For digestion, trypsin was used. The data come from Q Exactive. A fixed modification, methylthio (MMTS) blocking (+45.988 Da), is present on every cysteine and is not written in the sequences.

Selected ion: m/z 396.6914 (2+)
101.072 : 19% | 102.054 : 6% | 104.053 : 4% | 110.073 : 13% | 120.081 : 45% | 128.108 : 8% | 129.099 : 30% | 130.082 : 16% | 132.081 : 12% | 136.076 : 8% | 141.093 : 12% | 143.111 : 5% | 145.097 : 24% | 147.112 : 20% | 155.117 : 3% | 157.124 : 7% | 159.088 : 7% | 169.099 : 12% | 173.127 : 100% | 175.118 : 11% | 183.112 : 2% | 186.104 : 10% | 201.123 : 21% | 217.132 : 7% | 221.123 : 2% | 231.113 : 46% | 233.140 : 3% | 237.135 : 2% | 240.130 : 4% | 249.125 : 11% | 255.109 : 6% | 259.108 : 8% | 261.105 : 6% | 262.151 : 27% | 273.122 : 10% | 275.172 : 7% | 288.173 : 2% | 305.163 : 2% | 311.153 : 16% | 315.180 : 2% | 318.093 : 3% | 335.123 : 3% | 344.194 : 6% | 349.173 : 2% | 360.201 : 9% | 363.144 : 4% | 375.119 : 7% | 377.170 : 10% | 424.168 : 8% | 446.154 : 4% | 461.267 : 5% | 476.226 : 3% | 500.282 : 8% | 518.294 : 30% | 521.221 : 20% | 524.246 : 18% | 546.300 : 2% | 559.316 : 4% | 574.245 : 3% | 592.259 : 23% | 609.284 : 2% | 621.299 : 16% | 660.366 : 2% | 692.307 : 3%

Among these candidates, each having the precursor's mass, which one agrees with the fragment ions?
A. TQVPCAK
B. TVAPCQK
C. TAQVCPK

TVAPCQK, choice B.

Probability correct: 0.99
Fragment ions: y1 at 147.112, y2 at 275.172, y3 at 424.168, y4 at 521.221, y5 at 592.259, b2 at 201.123, b2-H2O at 183.112, a2 at 173.127, int(APC) at 318.093, int(PCQ) at 375.119, int(APCQ) at 446.154, imm Q at 101.072